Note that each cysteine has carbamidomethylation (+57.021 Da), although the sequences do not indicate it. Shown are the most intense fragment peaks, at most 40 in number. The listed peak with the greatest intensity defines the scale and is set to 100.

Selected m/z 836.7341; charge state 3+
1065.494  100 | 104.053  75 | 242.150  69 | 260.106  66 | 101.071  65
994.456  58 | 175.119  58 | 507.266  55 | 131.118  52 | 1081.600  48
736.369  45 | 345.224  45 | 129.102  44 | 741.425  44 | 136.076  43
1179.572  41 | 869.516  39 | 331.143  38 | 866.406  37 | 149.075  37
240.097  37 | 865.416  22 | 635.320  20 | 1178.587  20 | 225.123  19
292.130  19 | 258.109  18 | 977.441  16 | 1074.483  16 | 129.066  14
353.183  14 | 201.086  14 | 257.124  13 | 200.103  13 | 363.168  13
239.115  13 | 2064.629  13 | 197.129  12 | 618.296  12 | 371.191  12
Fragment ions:
| m/z | ion |
|---|---|
| 175.119 | y(1) +R |
| 507.266 | y(4) +GFQ |
| 635.320 | y(5) +Q |
| 736.369 | y(6) +T |
| 865.416 | y(7) +E |
| 994.456 | y(8) +E |
| 1065.494 | y(9) +A |
| 1178.587 | y(10) +L |
| 242.150 | b(2) +LQ |
| 371.191 | b(3) +E |
| 618.296 | y(5)-NH3 |
| 977.441 | y(8)-NH3 |
| 225.123 | b(2)-NH3 |
| 353.183 | b(3)-H2O |
| 200.103 | int AQ |
| 201.086 | int AE |
| 240.097 | int QE-H2O |
| 257.124 | int QQ |
| 258.109 | int QE |
| 260.106 | int QM |
| 331.143 | int QMA |
| 101.071 | immonium Q |
| 104.053 | immonium M |
Interpretation: LQEDKEQMAQQLAEETQGFQR via the M+1 peak
Match confidence: probable, 90%
Modifications: none | Calculated mass: 2506.1758 Da | Share of listed intensity explained: 62% | Organism: Homo sapiens

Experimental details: The biological material was derived from Homo sapiens. Digest: trypsin. Tandem mass spectra were obtained by HCD.